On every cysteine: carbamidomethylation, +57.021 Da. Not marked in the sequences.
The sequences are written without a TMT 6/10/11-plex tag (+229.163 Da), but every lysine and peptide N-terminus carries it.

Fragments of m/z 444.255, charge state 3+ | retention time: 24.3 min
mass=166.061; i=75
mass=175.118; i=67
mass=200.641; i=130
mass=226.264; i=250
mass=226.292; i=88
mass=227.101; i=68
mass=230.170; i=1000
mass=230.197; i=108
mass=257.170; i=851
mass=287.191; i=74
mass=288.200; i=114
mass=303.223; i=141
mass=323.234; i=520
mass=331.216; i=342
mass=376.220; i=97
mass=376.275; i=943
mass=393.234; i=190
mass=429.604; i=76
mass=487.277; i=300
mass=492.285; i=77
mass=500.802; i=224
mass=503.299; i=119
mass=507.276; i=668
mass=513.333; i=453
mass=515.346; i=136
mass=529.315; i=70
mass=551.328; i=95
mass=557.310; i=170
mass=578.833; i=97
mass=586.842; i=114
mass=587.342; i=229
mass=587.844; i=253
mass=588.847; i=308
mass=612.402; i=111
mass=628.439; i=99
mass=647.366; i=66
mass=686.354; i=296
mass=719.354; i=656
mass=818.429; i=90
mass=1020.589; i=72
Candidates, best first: {"YNPDVHK": "98%"}
Elemental formula: C55[13C]8H97N13[15N]2O16; Backbone bonds with an ion: 5 of 6; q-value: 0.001; Source protein: Zinc finger protein 217 (ZNF217, O75362); Organism: Homo sapiens; Neutral mass: 1329.743 Da; Order not fixed by the main ion series: P3-D4
Matched peaks: 376.28 y(1) | 513.33 y(2) | 257.17 y(2)^2 | 612.40 y(3) | 393.23 b(1) | 507.28 b(2) | 719.35 b(4) | 818.43 b(5) | 230.17 tag ion

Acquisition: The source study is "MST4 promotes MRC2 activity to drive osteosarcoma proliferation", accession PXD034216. The origin of the sample is Homo sapiens. Experimental condition: strain: SaOS-2; material: osteosarcoma cells; tmt mix: MST4 overexpression and empty vector control, three replicates each. The protease used was trypsin. Which instrument and fragmentation? Orbitrap Fusion and HCD.